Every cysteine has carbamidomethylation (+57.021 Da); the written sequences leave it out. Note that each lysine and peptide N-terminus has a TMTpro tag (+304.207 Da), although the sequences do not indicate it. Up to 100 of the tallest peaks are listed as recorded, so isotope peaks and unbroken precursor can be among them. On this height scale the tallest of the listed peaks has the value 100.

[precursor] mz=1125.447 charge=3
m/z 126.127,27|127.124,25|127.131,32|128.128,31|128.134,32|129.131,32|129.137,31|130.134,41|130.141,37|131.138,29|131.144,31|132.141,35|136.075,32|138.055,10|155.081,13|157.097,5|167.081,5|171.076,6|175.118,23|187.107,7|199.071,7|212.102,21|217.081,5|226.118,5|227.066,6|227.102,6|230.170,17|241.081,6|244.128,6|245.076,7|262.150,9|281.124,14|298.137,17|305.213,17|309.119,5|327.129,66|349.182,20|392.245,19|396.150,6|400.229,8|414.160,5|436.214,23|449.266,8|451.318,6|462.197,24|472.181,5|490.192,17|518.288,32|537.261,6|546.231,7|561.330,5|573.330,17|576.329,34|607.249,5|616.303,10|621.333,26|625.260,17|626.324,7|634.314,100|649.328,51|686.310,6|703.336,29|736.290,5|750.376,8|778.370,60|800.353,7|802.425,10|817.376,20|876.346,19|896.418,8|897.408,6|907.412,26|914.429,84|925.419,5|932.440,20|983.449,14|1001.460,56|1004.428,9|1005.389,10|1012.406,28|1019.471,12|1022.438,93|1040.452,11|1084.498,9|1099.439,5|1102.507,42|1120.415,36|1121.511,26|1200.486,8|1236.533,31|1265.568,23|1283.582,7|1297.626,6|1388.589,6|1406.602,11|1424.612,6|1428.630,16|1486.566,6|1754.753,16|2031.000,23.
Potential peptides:
1) SGS[+79.9663]MEEDVDTSPGGDYYTSPNS[+79.9663]PTSSSR [0.99]
Modified residues: phosphorylation on S3 and phosphorylation on S22; Matched intensity: 76%; Protein match: Nuclear factor 1 C-type (Nfic, P70255); Protein's organism: Mus musculus
Assignments: 126.13 -> reporter ion; 127.12 -> reporter ion; 127.13 -> reporter ion; 128.13 -> reporter ion; 128.13 -> reporter ion; 129.13 -> reporter ion; 129.14 -> reporter ion; 130.13 -> reporter ion; 130.14 -> reporter ion; 131.14 -> reporter ion; 131.14 -> reporter ion; 132.14 -> reporter ion; 136.08 -> imm. Y; 155.08 -> internal PG; 175.12 -> y1; 199.07 -> internal DT-H2O; 212.10 -> internal PN; 217.08 -> internal DT; 227.07 -> internal ED-H2O; 245.08 -> internal ED; 262.15 -> y2; 305.21 -> whole tag; 327.13 -> internal PGGD; 349.18 -> y3; 392.25 -> b1; 436.21 -> y4; 449.27 -> b2; 490.19 -> internal PGGDY; 518.29 -> b3-H3PO4; 537.26 -> y5; 616.30 -> y6-H2O; 634.31 -> y6; 649.33 -> b4-H3PO4; 703.34 -> y7-H3PO4; 778.37 -> b5-H3PO4; 817.38 -> y8-H3PO4; 876.35 -> b5; 907.41 -> b6-H3PO4; 914.43 -> y9-H3PO4; 1001.46 -> y10-H3PO4; 1005.39 -> b6; 1012.41 -> y9; 1022.44 -> b7-H3PO4; 1099.44 -> y10; 1102.51 -> y11-H3PO4; 1120.42 -> b7; 1121.51 -> b8-H3PO4; 1200.49 -> y11; 1236.53 -> b9-H3PO4; 1265.57 -> y12-H3PO4; 1424.61 -> b11-H3PO4; 1428.63 -> y13-H3PO4; 1754.75 -> y17-H3PO4

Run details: The sample is from Mus musculus. Conditions of this sample: material: chondrocytes; extract: phosphopeptide enriched (Fe-NTA); fraction: 08. The digestion used trypsin. The instrument was Orbitrap Fusion Lumos.